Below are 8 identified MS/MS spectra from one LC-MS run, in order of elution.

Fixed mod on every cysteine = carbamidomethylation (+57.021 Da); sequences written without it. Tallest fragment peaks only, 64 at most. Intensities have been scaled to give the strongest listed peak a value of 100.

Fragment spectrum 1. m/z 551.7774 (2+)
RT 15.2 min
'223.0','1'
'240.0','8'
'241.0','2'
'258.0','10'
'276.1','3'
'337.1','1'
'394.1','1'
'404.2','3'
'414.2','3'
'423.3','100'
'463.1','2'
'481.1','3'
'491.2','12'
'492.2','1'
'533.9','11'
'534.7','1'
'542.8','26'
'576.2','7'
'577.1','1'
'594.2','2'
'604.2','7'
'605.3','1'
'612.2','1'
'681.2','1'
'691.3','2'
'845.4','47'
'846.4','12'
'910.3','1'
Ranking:
  EQPGSLSQTR (prob. 99%)
Measured neutral mass: 1101.540 Da
Order not fixed by the main ion series: E1-Q2, P3-S5, T9-R10
Peak annotations: 240.0 (b2-H2O) | 258.0 (b2) | 276.1 (y2) | 394.1 (b4-H2O) | 404.2 (y3) | 423.3 (y8(2+)) | 481.1 (b5-H2O) | 491.2 (y4) | 492.2 (y4 isotope) | 542.8 (p-H2O(2+)) | 594.2 (b6-H2O) | 604.2 (y5) | 605.3 (y5 isotope) | 612.2 (b6) | 681.2 (b7-H2O) | 845.4 (y8) | 846.4 (y8 isotope) | 910.3 (b9-H2O)

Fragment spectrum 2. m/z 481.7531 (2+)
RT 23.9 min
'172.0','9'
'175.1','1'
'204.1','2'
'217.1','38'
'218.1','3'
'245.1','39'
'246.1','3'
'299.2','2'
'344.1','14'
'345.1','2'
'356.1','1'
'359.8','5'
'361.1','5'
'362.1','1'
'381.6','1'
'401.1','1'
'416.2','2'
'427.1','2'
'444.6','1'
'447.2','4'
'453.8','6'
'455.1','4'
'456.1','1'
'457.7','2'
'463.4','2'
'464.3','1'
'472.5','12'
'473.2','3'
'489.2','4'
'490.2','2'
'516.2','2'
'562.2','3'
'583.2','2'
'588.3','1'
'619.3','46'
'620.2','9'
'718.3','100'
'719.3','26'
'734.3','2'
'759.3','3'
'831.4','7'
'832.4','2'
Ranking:
  MLVGDSGVGK (prob. 99%)
Measured neutral mass: 961.492 Da
Order not fixed by the main ion series: S6-V8, G9-K10
Peak annotations: 204.1 (y2) | 217.1 (a2) | 245.1 (b2) | 344.1 (b3) | 359.8 (y8(2+)) | 416.2 (y9(2+)) | 447.2 (y5) | 472.5 (p-H2O(2+)) | 516.2 (b5) | 562.2 (y6) | 619.3 (y7) | 620.2 (y7 isotope) | 718.3 (y8) | 719.3 (y8 isotope) | 759.3 (b8) | 831.4 (y9) | 832.4 (y9 isotope)

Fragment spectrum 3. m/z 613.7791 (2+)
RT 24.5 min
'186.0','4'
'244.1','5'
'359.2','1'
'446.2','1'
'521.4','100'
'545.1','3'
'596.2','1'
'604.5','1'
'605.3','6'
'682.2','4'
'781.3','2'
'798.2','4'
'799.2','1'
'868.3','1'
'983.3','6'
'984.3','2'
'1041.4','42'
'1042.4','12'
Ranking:
  GQPYVCYDPK (prob. 99%)
Measured neutral mass: 1225.544 Da
Order not fixed by the main ion series: G1-Q2, P3-Y4, C6-Y7, P9-K10
Peak annotations: 186.0 (b2) | 244.1 (y2) | 359.2 (y3) | 446.2 (b4) | 521.4 (y8(2+)) | 545.1 (b5) | 682.2 (y5) | 781.3 (y6) | 868.3 (b7) | 983.3 (b8) | 984.3 (b8 isotope) | 1041.4 (y8) | 1042.4 (y8 isotope)

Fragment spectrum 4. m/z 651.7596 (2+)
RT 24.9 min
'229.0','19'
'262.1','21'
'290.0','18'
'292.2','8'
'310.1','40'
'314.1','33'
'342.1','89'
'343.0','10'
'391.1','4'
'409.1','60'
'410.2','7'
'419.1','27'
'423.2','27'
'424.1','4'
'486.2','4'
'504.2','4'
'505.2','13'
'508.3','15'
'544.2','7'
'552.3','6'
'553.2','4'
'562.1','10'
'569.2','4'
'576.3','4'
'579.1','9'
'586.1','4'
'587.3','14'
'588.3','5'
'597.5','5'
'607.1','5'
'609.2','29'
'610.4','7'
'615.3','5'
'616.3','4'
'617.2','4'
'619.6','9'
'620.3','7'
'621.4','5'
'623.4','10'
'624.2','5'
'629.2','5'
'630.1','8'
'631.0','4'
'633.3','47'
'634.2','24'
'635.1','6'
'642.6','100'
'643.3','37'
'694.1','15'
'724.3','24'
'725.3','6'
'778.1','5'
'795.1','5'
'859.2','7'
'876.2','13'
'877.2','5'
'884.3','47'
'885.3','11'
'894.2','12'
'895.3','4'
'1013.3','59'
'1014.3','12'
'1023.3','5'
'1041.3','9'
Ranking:
  CEECDTVFSR (prob. 99%)
Measured neutral mass: 1301.505 Da
Order not fixed by the main ion series: C1-E2, S9-R10
Peak annotations: 262.1 (y2) | 290.0 (b2) | 409.1 (y3) | 410.2 (y3 isotope) | 419.1 (b3) | 508.3 (y4) | 579.1 (b4) | 609.2 (y5) | 610.4 (y5 isotope) | 642.6 (p-H2O(2+)) | 694.1 (b5) | 724.3 (y6) | 725.3 (y6 isotope) | 795.1 (b6) | 876.2 (b7-H2O) | 877.2 (b7-H2O isotope) | 884.3 (y7) | 885.3 (y7 isotope) | 894.2 (b7) | 895.3 (b7 isotope) | 1013.3 (y8) | 1014.3 (y8 isotope) | 1023.3 (b8-H2O) | 1041.3 (b8)

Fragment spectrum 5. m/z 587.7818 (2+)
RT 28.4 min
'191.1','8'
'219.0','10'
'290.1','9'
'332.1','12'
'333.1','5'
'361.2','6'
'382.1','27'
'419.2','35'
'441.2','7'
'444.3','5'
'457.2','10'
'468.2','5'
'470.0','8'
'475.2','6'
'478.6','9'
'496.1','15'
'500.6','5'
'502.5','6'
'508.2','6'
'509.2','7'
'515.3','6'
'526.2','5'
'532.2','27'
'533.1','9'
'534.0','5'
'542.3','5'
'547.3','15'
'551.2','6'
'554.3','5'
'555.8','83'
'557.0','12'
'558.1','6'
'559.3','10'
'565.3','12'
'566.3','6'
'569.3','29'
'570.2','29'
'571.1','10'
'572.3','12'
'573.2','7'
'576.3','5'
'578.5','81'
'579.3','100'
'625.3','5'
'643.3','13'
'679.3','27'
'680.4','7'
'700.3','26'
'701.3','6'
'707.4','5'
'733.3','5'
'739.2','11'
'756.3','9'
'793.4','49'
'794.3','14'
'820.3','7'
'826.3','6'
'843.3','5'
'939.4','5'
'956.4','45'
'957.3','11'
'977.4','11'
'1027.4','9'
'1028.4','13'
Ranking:
  M[Oxidation]AYNFLSGQK (prob. 99%)
Measured neutral mass: 1173.549 Da
Order not fixed by the main ion series: G8-Q9
Peak annotations: 191.1 (a2) | 219.0 (b2) | 332.1 (y3) | 382.1 (b3) | 419.2 (y4) | 468.2 (a4) | 478.6 (y8(2+)) | 496.1 (b4) | 532.2 (y5) | 533.1 (y5 isotope) | 579.3 (p-H2O(2+)) | 643.3 (b5) | 679.3 (y6) | 680.4 (y6 isotope) | 739.2 (b6-NH3) | 756.3 (b6) | 793.4 (y7) | 794.3 (y7 isotope) | 826.3 (b7-NH3) | 843.3 (b7) | 939.4 (y8-NH3) | 956.4 (y8) | 957.3 (y8 isotope) | 1027.4 (y9) | 1028.4 (b9)

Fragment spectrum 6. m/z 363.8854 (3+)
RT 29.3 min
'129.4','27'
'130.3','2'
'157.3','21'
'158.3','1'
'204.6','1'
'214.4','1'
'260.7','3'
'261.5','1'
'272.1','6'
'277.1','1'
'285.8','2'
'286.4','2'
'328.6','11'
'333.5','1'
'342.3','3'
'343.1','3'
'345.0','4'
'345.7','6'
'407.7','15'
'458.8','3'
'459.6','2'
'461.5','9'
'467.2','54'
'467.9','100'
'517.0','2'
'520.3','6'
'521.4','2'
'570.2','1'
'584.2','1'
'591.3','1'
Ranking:
  GVGREALFLK (prob. 99%)
Measured neutral mass: 1088.634 Da
Order not fixed by the main ion series: G1-V2, G3-K10
Peak annotations: 129.4 (a2 or y1-H2O) | 157.3 (b2) | 467.2 (y8(2+))

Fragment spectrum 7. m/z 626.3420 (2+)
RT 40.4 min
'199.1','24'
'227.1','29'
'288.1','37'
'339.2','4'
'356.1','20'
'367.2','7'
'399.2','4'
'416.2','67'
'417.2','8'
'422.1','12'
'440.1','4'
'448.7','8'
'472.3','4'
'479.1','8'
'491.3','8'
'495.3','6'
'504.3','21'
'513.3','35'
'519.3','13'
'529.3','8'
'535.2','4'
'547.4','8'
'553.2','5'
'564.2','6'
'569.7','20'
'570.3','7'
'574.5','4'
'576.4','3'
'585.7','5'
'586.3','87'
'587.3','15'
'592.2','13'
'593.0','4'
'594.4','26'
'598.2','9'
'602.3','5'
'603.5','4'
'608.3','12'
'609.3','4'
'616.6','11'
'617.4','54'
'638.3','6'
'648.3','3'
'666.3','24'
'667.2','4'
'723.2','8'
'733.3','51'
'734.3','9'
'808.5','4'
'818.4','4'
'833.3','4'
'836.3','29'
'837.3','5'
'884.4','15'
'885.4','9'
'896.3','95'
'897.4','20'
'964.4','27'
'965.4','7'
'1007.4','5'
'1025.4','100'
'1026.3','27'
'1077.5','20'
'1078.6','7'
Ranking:
  LLEYM[Oxidation]GLQLR (prob. 99%)
Measured neutral mass: 1250.669 Da
Order not fixed by the main ion series: none
Peak annotations: 199.1 (a2) | 227.1 (b2) | 288.1 (y2) | 356.1 (b3) | 367.2 (y6(2+)) | 399.2 (y3-NH3) | 416.2 (y3) | 417.2 (y3 isotope) | 448.7 (y7(2+)) | 491.3 (a4) | 504.3 (y8-H2O(2+)) | 513.3 (y8(2+)) | 519.3 (b4) | 529.3 (y4) | 569.7 (y9(2+)) | 586.3 (y5) | 587.3 (y5 isotope) | 617.4 (p-H2O(2+)) | 638.3 (a5) | 648.3 (b5-H2O) | 666.3 (b5) | 667.2 (b5 isotope) | 723.2 (b6) | 733.3 (y6) | 734.3 (y6 isotope) | 818.4 (b7-H2O) | 836.3 (b7) | 837.3 (b7 isotope) | 896.3 (y7) | 897.4 (y7 isotope) | 964.4 (b8) | 965.4 (b8 isotope) | 1007.4 (y8-H2O) | 1025.4 (y8) | 1026.3 (y8 isotope) | 1077.5 (b9) | 1078.6 (b9 isotope)

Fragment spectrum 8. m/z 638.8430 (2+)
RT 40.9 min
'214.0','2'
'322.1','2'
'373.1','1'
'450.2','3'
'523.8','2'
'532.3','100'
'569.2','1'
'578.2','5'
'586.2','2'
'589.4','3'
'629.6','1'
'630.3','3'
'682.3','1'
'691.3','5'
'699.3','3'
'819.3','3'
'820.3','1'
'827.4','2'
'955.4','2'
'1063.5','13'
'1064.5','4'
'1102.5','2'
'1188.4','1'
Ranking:
  VNPFQLQQFR (prob. 99%)
Measured neutral mass: 1275.671 Da
Order not fixed by the main ion series: P3-F4
Peak annotations: 214.0 (b2) | 322.1 (y2) | 450.2 (y3) | 532.3 (y8(2+)) | 569.2 (b5-NH3) | 578.2 (y4) | 586.2 (b5) | 589.4 (y9(2+)) | 682.3 (b6-NH3) | 691.3 (y5) | 699.3 (b6) | 819.3 (y6) | 820.3 (y6 isotope) | 827.4 (b7) | 955.4 (b8) | 1063.5 (y8) | 1064.5 (y8 isotope) | 1102.5 (b9)

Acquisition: Instrument: Orbitrap Fusion ETD, CID. MS2 resolution: low (0.5 m/z tolerance). The sample consists of synthetic peptides.